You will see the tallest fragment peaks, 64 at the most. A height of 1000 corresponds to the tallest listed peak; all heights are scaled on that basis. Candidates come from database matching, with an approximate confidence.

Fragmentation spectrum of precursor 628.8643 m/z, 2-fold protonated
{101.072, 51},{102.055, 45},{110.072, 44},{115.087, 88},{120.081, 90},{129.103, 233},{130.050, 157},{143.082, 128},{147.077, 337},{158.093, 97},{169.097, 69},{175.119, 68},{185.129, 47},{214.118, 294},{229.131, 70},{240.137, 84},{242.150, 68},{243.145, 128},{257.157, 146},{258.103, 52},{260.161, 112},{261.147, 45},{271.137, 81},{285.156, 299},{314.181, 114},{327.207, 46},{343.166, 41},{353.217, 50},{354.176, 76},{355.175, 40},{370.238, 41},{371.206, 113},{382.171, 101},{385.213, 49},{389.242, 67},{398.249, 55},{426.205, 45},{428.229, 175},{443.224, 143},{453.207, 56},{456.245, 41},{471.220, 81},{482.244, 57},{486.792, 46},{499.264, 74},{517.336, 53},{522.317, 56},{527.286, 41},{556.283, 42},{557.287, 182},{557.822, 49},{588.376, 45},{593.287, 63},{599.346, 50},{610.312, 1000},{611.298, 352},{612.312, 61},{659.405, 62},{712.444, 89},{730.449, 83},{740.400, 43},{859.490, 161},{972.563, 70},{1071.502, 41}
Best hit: AAAAIEAAAKKLE 99%
Calculated mass: 1255.7136 Da
Matched intensity: 29%
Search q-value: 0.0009
Measured neutral mass: 1255.714 Da
Explained peaks: 102.055 = Imm-E; 115.087 = a2; 130.050 = y1-H2O; 143.082 = b2; 214.118 = b3; 261.147 = y2; 285.156 = b4; 327.207 = int(AAAI); 385.213 = int(AAIE); 389.242 = y3; 486.792 = y9 2+; 517.336 = y4; 522.317 = y10 2+; 527.286 = b6; 557.822 = y11 2+; 588.376 = y5; 659.405 = y6; 712.444 = y7-H2O; 730.449 = y7; 740.400 = b9; 859.490 = y8; 972.563 = y9

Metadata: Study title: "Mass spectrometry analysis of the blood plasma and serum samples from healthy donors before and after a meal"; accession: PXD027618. Species sampled: Homo sapiens. Serum mixed with guanidine hydrochloride; peptides separated from proteins by 10 kDa ultrafiltration; desalted on C18 SPE; nano-LC-MS/MS on Q Exactive HF, label-free. Conditions of this sample: material: blood serum; clinical group: healthy; extract: endogenous peptides (below 10 kDa ultrafiltrate, C18 desalted). There was no protease digestion in this experiment. Acquired on Q Exactive HF.